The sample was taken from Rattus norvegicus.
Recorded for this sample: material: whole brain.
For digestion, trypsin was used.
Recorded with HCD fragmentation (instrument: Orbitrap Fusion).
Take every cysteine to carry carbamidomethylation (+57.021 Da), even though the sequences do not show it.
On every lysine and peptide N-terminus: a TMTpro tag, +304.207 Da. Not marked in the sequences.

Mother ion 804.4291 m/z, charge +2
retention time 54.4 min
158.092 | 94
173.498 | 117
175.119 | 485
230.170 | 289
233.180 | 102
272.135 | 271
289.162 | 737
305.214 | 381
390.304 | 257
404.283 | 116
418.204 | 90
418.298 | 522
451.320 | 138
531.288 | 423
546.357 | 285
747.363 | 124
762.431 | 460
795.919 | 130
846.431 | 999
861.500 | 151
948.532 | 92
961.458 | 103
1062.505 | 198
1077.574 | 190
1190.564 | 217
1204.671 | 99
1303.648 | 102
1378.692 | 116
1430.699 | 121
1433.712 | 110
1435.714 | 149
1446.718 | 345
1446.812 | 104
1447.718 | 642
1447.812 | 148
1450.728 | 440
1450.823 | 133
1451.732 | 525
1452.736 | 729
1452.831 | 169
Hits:
- LQTDVSELENR, 0.99
PTMs: only the fixed ones
Molecular formula: C61[13C]7H115N17[15N]2O25
Calculated monoisotopic mass: 1606.8487 Da
Bonds covered: 10 of 10
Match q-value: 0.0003
Taxon: Rattus norvegicus
Order taken from the database: none
Peak assignments:
mz,ion
158.092,y1-NH3
175.119,y1
272.135,y2-NH3
289.162,y2
305.214,intact tag
390.304,a1
418.204,y3
418.298,b1
531.288,y4
546.357,b2
747.363,y6
762.431,b4
795.919,precursor-NH3++
846.431,y7
861.500,b5
948.532,b6
961.458,y8
1062.505,y9
1077.574,b7
1190.564,y10